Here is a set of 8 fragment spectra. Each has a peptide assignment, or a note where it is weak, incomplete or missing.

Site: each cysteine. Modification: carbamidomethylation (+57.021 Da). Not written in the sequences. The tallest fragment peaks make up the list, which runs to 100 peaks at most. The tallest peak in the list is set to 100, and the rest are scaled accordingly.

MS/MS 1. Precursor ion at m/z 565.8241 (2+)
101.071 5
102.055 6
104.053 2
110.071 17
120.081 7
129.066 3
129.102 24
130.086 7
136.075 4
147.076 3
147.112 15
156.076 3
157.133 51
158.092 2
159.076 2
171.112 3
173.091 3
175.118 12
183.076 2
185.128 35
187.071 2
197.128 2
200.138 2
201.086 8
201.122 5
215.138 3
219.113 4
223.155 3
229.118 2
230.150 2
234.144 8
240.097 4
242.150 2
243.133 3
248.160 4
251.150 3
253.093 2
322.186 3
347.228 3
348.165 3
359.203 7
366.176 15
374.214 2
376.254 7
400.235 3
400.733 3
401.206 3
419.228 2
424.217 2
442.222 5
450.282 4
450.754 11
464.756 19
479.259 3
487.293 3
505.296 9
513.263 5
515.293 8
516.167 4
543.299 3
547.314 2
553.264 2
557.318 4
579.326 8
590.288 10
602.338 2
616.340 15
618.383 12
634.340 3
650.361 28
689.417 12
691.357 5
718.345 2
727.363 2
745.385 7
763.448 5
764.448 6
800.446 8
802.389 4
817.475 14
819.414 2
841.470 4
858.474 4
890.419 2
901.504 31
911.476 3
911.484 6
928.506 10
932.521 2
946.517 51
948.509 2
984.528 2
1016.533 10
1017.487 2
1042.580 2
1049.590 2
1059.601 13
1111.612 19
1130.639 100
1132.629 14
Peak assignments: immonium Q 101.071 | immonium E 102.055 | y1-H2O 129.102 | y1-NH3 130.086 | y1 147.112 | a2 157.133 | b2 185.128 | y2-H2O 230.150 | y2 248.160 | y3 376.254 | y7-H2O(2+) 400.235 | b4-H2O 424.217 | y8-H2O(2+) 464.756 | y4 505.296 | b5 513.263 | y5 618.383 | y6 689.417 | y7-NH3 800.446 | y7 817.475 | y8-H2O 928.506 | y8 946.517 | b9 984.528 | y9-NH3 1042.580 | y9 1059.601 | precursor 1130.639
Peptide matches:
  ALEQALEKTK: 99%
Formula: C49H87N13O17
Mass error: -0.6 ppm
Intensity explained: 51%
Protein's organism: Homo sapiens
Precursor neutral mass: 1129.634 Da

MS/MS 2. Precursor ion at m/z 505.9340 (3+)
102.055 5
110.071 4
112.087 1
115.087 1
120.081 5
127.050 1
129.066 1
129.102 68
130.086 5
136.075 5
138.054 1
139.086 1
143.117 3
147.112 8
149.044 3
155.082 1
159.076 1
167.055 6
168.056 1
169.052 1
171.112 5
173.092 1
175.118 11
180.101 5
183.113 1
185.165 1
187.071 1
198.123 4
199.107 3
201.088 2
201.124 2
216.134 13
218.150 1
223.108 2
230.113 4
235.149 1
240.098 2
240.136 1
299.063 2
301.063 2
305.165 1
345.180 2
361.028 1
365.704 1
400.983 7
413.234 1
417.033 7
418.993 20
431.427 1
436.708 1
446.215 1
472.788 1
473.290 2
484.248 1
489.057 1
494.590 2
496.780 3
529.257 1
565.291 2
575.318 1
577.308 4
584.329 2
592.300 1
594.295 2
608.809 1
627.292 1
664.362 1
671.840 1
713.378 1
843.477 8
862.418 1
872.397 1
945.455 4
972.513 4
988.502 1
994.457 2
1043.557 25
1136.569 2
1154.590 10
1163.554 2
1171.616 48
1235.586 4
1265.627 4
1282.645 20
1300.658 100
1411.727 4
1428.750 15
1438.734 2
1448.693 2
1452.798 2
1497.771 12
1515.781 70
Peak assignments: immonium E 102.055 | immonium R-NH3 112.087 | b3(2+) 173.092 | y1 175.118 | b2-H2O 198.123 | b2-NH3 199.107 | AE internal 201.088 | b2 216.134 | b3 345.180 | y6(2+) 365.704 | y7-H2O(2+) 413.234 | b10(2+) 529.257 | y10-H2O(2+) 577.308 | y5-NH3 584.329 | y7 843.477 | y8 972.513 | y9 1043.557 | y10-NH3 1154.590 | y10 1171.616 | y11-H2O 1282.645 | y11 1300.658 | y12-NH3 1411.727 | y12 1428.750 | precursor 1515.781
Peptide matches:
  SKEQAELEAARQR: 99%
Formula: C61H106N22O23
Mass error: +0.0 ppm
Intensity explained: 59%
Protein's organism: Homo sapiens
Precursor neutral mass: 1514.780 Da

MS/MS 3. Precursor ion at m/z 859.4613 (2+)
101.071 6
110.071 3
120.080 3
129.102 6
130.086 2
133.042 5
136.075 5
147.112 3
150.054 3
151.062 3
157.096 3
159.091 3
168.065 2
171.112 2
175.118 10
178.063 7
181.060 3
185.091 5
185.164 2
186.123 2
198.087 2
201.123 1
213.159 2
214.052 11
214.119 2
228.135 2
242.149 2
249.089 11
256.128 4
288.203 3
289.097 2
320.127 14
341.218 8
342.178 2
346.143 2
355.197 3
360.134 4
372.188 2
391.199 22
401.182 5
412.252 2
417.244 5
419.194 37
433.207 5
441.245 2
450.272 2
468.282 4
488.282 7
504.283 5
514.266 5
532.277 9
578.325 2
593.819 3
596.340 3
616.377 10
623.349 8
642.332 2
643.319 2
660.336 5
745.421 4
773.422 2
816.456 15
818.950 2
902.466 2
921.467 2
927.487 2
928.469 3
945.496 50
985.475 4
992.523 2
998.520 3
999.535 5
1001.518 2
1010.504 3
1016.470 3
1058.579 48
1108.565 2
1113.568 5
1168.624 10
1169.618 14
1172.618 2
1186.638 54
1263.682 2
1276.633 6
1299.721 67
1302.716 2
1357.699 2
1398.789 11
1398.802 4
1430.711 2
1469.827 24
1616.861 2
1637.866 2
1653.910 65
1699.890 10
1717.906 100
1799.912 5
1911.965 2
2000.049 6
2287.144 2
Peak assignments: immonium Q 101.071 | AV internal 171.112 | y1 175.118 | b2-CH4SO 185.091 | VL-CO internal 185.164 | VL internal 213.159 | LQ internal 242.149 | b2 249.089 | b3-CH4SO 256.128 | y2 288.203 | b3 320.127 | VLQ internal 341.218 | b4-CH4SO 355.197 | a4 391.199 | b4-H2O 401.182 | AVLQ internal 412.252 | y3 417.244 | b4 419.194 | b5-CH4SO 468.282 | y4 488.282 | a5 504.283 | b5-H2O 514.266 | b5 532.277 | y10(2+) 593.819 | b6-CH4SO 596.340 | y5 616.377 | b6-H2O 642.332 | b6 660.336 | y6 745.421 | b7 773.422 | y7 816.456 | b8 902.466 | y8-H2O 927.487 | y8-NH3 928.469 | y8 945.496 | y9 1058.579 | y10-H2O 1168.624 | y10-NH3 1169.618 | y10 1186.638 | y11 1299.721 | y12 1398.789 | b13 1430.711 | y13 1469.827 | y14 1616.861 | precursor 1717.906
Peptide matches:
  TM(ox)AVLQIEAEKAELR: 99%
Formula: C73H128N20O25S
Mass error: +0.0 ppm
Intensity explained: 71%
Protein's organism: Homo sapiens
Precursor neutral mass: 1716.908 Da

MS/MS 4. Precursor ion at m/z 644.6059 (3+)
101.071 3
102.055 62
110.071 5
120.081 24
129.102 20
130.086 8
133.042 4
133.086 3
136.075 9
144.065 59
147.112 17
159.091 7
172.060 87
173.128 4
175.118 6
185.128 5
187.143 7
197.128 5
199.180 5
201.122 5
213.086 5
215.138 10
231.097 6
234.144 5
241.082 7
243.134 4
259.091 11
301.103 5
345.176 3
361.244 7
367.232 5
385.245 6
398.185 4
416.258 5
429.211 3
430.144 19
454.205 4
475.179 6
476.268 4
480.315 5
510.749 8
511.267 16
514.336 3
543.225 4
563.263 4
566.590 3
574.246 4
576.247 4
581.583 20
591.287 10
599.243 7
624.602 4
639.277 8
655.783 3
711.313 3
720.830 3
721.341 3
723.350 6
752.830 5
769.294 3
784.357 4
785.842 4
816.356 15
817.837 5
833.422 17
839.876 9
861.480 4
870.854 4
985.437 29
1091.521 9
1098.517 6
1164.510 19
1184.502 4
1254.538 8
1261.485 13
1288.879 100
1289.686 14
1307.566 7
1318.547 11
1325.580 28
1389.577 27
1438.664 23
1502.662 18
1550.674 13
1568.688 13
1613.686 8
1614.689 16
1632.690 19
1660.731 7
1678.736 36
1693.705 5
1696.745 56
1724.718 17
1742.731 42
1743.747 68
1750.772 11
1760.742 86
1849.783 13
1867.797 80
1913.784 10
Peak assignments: immonium Q 101.071 | immonium E 102.055 | immonium H 110.071 | immonium F 120.081 | immonium C(cam) 133.042 | a1 144.065 | b1 172.060 | y1 175.118 | PDLGAH internal 591.287 | y14 1613.686 | y14 isotope 1614.689 | y15-H2O 1742.731 | y15-NH3 1743.747 | y15 1760.742
Peptide matches:
  (ac)-EFPDLGAHCSEPSCQR: 40%
Precursor neutral mass: 1930.796 Da

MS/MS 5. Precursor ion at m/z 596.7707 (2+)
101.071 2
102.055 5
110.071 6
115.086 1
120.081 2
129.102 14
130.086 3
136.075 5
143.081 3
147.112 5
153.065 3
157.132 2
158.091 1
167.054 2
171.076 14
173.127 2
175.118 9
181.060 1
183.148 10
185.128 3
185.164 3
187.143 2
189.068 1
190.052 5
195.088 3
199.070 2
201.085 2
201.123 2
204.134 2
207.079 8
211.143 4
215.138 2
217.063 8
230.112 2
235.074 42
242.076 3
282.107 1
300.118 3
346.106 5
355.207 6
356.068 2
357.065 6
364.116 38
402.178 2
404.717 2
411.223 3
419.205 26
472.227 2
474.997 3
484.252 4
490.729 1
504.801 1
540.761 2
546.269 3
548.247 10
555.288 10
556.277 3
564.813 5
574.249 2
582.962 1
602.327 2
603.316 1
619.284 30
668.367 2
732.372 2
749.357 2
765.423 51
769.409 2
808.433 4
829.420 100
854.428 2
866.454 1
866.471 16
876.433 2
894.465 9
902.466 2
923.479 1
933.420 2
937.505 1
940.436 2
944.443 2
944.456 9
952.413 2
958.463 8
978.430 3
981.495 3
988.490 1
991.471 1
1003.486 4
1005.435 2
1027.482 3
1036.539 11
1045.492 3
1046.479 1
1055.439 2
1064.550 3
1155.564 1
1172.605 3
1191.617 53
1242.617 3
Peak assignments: immonium E 102.055 | IA-CO internal 157.132 | y1-NH3 158.091 | b2-CH4SO 171.076 | y1 175.118 | PI-CO internal 183.148 | IA internal 185.128 | AE internal 201.085 | a2 207.079 | PI internal 211.143 | b2-H2O 217.063 | b2 235.074 | b3-CH4SO 300.118 | b3-H2O 346.106 | y3-CH4SO 355.207 | b3 364.116 | y3-NH3 402.178 | EPIA internal 411.223 | y3 419.205 | y4-CH4SO 484.252 | y4 548.247 | y5-CH4SO 555.288 | b5 574.249 | y5 619.284 | y6-CH4SO 668.367 | y6 732.372 | y7-CH4SO 765.423 | y7 829.420 | y8-CH4SO 894.465 | y8 958.463 | y9-CH4SO 981.495 | y9-H2O 1027.482 | y9 1045.492
Peptide matches:
  M(ox)SEPIAEPM(ox)R: 99%
Formula: C48H81N13O18S2
Mass error: +0.4 ppm
Intensity explained: 63%
Protein's organism: Homo sapiens
Precursor neutral mass: 1191.527 Da

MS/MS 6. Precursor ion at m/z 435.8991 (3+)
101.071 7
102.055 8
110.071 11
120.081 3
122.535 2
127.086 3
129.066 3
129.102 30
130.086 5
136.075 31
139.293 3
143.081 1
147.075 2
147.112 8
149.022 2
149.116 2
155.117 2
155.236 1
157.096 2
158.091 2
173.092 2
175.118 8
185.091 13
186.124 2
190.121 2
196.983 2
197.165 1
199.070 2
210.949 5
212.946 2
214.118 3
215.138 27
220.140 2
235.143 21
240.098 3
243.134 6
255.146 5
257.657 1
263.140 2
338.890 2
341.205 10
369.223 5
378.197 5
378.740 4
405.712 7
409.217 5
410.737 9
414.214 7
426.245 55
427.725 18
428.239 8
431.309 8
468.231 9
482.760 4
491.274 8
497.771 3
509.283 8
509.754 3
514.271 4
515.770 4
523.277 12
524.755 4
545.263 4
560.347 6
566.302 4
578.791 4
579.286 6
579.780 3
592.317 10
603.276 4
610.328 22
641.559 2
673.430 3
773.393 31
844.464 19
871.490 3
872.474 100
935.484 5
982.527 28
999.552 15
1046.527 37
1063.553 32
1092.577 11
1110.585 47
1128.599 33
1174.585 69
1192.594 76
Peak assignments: immonium Q 101.071 | immonium E 102.055 | y1-H2O 129.102 | y1-NH3 130.086 | y1 147.112 | a2 215.138 | b2 243.134 | y6-CH4SO(2+) 378.740 | y6(2+) 410.737 | y3 431.309 | y8-H2O(2+) 523.277 | y4 560.347 | y5 673.430 | y7-CH4SO 871.490 | y7 935.484 | y8-CH4SO 999.552 | y8-NH3 1046.527 | y8 1063.553 | y9-CH4SO 1128.599 | y9-H2O 1174.585 | y9 1192.594
Peptide matches:
  IEQDM(ox)LEKRK: 99%
Formula: C54H96N16O19S
Mass error: -0.3 ppm
Intensity explained: 40%
Protein's organism: Homo sapiens
Precursor neutral mass: 1304.675 Da

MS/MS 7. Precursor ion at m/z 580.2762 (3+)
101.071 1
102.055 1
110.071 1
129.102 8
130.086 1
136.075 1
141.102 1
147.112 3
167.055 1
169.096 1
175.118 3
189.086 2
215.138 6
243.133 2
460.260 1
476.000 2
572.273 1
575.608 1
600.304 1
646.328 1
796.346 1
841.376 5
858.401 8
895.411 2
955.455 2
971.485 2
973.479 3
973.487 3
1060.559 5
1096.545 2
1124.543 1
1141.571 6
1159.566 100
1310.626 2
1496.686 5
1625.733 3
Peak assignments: immonium Q 101.071 | immonium E 102.055 | y1-H2O 129.102 | y1-NH3 130.086 | y1 147.112 | a2 215.138 | b2 243.133 | y7 796.346 | y8 895.411 | y12 1310.626 | y14 1496.686 | y15 1625.733
Peptide matches:
  LEADGTEKVEGSM(ox)TQK: 90%
Formula: C70H119N19O30S
Mass error: -1.3 ppm
Intensity explained: 19%
Protein's organism: Homo sapiens
Precursor neutral mass: 1737.807 Da

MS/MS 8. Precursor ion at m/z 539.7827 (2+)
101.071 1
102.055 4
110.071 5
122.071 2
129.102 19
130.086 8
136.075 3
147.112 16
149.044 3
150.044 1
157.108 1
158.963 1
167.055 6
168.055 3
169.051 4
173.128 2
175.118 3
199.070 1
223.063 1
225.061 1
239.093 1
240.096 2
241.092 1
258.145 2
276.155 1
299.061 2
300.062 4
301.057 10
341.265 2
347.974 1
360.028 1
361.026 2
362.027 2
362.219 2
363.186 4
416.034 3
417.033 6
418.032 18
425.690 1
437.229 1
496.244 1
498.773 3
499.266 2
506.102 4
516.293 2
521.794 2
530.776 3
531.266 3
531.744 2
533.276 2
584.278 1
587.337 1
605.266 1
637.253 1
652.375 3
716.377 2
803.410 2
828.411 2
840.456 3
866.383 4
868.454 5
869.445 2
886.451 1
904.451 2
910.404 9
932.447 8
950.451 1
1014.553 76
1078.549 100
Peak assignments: immonium E 102.055 | y1-H2O 129.102 | y1-NH3 130.086 | y1 147.112 | y2-H2O 258.145 | y2 276.155 | a3 341.265 | y3 363.186 | b4-NH3 499.266 | b4 516.293 | precursor-H2O(2+) 530.776 | precursor-NH3(2+) 531.266 | b5 587.337 | b6-CH4SO 652.375 | b6 716.377 | b7 803.410 | b8-CH4SO 868.454 | y8-H2O 904.451 | b8 932.447 | precursor 1078.549
Peptide matches:
  RLVM(ox)AESEK: 90%
Formula: C44H79N13O16S
Mass error: +1.9 ppm
Intensity explained: 47%
Protein's organism: Homo sapiens
Precursor neutral mass: 1077.551 Da

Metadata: The sample under study is from Homo sapiens. The digesting enzyme was trypsin. The data come from Q Exactive. The software merged each recognised isotope cluster into one peak at charge 1.